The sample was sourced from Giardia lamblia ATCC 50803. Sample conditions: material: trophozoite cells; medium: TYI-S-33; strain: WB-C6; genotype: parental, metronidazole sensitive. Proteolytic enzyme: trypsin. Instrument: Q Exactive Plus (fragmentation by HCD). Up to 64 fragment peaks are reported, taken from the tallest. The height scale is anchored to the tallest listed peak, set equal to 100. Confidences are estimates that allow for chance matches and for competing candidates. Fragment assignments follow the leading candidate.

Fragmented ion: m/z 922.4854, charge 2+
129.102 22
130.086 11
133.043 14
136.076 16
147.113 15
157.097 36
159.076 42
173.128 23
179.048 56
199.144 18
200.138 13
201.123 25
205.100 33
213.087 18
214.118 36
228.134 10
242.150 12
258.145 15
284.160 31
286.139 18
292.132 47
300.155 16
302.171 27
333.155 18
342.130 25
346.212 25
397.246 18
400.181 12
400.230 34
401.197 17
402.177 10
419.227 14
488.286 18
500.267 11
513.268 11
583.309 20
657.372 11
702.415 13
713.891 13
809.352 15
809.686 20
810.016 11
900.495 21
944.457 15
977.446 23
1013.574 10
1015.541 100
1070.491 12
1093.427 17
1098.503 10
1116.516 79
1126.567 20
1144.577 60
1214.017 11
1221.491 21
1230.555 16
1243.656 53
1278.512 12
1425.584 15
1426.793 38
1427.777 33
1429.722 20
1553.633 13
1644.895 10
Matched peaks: 147.113 y1, 488.286 y4, 702.415 y6, 1015.541 y9, 1144.577 y10, 1243.656 y11, 1429.722 y12, 201.123 b2, 302.171 b3, 129.102 y1-H2O, 130.086 y1-NH3, 1126.567 y10-H2O, 284.160 b3-H2O, 397.246 b4-H2O, 583.309 b5-H2O, 173.128 a2
Peptide call: TVTLE[Carbamidomethyl]VEPTDTINNIK (prob. 90%)
Calculated monoisotopic mass: 1842.9575 Da
Source protein: Ubiquitin (GL50803_007110, A8BJ08)
Protein's organism: Giardia intestinalis
Stretches of unproven order: T1-V2, P8-D10, T11-I12, N13-I15